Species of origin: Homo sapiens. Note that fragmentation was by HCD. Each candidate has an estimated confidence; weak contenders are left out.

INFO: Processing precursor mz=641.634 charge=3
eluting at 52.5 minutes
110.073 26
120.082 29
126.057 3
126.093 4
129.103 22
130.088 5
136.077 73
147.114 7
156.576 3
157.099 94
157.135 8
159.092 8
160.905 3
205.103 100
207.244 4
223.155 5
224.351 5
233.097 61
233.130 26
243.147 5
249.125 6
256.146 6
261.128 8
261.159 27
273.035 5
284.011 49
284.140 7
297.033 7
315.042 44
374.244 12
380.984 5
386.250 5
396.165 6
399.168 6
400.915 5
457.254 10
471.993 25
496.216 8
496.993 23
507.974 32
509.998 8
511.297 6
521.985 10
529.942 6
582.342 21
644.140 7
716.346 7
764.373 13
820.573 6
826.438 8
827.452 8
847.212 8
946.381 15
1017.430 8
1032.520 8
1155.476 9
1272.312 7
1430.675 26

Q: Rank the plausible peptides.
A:
* TMYPPWDSTFDAHINK | 99%

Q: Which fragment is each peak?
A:
147.114  y1
261.159  y2
374.244  y3
582.342  y5
1032.520  y9
1430.675  y12
764.373  y13^2+
233.097  b2
396.165  b3
129.103  y1-H2O
130.088  y1-NH3
243.147  y2-H2O
205.103  a2
233.130  int. YP-CO
249.125  int. TF
256.146  int. PW-CO
261.128  int. YP
284.140  int. PW
399.168  int. PWD
110.073  imm. H
120.082  imm. F
136.077  imm. Y
159.092  imm. W

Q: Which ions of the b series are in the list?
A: b2 and b3.

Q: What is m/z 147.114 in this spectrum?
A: m/z 147.114 is y1: the last residue (K), charge 1+.